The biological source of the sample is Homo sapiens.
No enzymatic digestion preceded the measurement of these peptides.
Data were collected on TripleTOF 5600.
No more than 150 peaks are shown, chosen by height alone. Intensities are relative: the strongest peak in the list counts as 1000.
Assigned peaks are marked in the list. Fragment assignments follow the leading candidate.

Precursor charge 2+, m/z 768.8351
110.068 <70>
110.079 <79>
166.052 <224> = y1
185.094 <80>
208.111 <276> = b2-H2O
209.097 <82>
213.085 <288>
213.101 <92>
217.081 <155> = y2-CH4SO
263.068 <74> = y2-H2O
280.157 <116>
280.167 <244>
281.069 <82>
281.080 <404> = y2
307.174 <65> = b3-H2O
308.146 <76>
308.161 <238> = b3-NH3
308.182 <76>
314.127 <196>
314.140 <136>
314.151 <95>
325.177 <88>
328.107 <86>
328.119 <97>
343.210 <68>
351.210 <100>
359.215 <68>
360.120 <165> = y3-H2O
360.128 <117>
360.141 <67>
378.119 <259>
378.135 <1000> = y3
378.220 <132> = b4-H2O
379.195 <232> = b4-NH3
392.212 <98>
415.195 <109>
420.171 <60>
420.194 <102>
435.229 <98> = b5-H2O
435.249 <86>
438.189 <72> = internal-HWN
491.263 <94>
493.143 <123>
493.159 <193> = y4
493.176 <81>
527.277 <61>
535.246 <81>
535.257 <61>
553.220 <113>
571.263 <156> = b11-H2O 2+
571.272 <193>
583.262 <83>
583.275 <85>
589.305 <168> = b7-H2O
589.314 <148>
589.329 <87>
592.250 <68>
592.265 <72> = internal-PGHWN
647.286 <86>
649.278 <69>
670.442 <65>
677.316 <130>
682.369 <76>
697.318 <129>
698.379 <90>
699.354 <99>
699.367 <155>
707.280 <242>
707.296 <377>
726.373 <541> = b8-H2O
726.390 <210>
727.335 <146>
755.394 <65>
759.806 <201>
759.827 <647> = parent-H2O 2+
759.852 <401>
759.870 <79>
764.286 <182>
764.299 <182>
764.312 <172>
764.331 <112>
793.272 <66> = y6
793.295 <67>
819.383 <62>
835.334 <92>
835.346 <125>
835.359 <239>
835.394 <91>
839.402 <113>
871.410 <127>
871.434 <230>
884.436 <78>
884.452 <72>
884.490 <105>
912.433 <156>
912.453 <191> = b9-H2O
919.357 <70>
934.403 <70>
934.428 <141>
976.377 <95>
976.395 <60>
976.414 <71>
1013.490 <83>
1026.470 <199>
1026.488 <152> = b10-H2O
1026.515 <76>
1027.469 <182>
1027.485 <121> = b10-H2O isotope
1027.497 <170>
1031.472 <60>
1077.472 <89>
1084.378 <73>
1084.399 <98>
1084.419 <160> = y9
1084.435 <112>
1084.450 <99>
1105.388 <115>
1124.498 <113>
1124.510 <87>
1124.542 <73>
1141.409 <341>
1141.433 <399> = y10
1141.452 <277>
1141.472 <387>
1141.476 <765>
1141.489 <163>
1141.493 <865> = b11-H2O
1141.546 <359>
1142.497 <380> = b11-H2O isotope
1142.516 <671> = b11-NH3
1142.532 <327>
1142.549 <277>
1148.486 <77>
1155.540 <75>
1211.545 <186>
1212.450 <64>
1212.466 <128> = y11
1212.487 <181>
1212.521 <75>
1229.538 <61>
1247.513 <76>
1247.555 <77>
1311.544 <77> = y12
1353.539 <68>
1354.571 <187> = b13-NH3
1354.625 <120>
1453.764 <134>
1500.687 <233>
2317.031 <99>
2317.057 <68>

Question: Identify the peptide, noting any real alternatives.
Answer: QPVAGPGHWNDPDM[+15.9949] (99%)

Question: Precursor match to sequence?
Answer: Calc. m/z 768.8304, error +6.1 ppm.

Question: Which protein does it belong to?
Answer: Alpha-N-acetylgalactosaminidase (NAGA, P17050), residues 240 to 253.